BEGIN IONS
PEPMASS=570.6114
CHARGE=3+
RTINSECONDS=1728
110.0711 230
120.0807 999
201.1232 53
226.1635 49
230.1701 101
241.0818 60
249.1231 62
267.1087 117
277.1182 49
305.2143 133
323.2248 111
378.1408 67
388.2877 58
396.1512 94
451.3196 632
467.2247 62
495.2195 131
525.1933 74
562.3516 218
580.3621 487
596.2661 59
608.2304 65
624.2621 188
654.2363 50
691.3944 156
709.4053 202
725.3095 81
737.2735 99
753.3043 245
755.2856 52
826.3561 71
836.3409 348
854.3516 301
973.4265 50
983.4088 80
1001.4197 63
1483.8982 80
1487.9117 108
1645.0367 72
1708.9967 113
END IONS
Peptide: VEEHEETFEEK[TMTpro] (confidence 0.99)
Monoisotopic mass: 1708.8117 Da
Precursor mass error: +0.4 ppm
Measured neutral mass: 1708.812 Da
Ion assignments: 451.32 [y1], 226.16 [y1^2+], 580.36 [y2], 709.41 [y3], 495.22 [b4], 624.26 [b5], 753.30 [b6], 854.35 [b7], 1001.42 [b8], 562.35 [y2-H2O], 691.39 [y3-H2O], 836.34 [b7-H2O], 983.41 [b8-H2O], 201.12 [a2], 467.22 [a4], 596.27 [a5], 725.31 [a6], 826.36 [a7], 973.43 [a8], 249.12 [internal-TF], 267.11 [internal-EH], 277.12 [internal-FE], 378.14 [internal-EEH-H2O], 396.15 [internal-EEH], 525.19 [internal-EEHE], 110.07 [immonium H], 120.08 [immonium F], 305.21 [intact tag]

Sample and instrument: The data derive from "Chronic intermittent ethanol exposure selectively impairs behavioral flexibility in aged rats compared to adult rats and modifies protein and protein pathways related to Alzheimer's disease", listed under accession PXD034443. The sample comes from Rattus norvegicus. Conditions of this sample: material: hippocampus; time: young adult (8 weeks old at start); tmt mix: ethanol gavage and water gavage rats; fraction: 18. The enzyme used for digestion was trypsin. Instrument = Q Exactive HF.